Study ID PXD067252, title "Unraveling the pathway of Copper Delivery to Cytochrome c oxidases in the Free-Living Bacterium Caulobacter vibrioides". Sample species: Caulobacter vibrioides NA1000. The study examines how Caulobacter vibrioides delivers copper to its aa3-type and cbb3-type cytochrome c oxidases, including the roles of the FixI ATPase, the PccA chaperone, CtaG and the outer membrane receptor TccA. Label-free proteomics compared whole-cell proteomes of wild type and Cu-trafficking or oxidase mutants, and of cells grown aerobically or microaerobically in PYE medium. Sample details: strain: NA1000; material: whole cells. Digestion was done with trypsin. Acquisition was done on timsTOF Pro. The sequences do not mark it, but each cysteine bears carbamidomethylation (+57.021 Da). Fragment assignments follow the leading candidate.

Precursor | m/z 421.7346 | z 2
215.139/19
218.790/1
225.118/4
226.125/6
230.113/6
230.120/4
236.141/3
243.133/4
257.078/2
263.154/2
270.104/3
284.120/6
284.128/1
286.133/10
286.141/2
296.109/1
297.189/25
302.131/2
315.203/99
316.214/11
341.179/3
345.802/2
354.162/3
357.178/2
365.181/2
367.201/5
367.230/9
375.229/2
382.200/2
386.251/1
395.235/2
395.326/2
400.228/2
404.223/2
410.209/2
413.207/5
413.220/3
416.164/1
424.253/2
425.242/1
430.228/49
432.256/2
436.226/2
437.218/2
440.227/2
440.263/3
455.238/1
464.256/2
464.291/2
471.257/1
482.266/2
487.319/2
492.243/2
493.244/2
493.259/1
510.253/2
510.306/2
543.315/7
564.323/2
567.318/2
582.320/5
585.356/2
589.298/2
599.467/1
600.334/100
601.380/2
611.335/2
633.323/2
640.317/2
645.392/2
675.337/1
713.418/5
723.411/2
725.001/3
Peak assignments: 315.20 = y3 +PAK, 430.23 = y4 +D, 543.32 = y5 +L, 600.33 = y6 +G, 713.42 = y7 +L, 243.13 = b2 +EL, 297.19 = y3-H2O, 413.21 = y4-NH3, 263.15 = y5-H2O 2+, 582.32 = y6-H2O, 395.24 = b4-H2O, 510.25 = b5-H2O, 215.14 = a2, 413.22 = p-NH3 2+, 286.14 = internal GLD
Top hit: ELGLDPAK
Est. probability: 99%
Lower-ranked matches: none
Theoretical neutral mass: 841.4545 Da
Error: +0.1 ppm
Protein's organism: Caulobacter vibrioides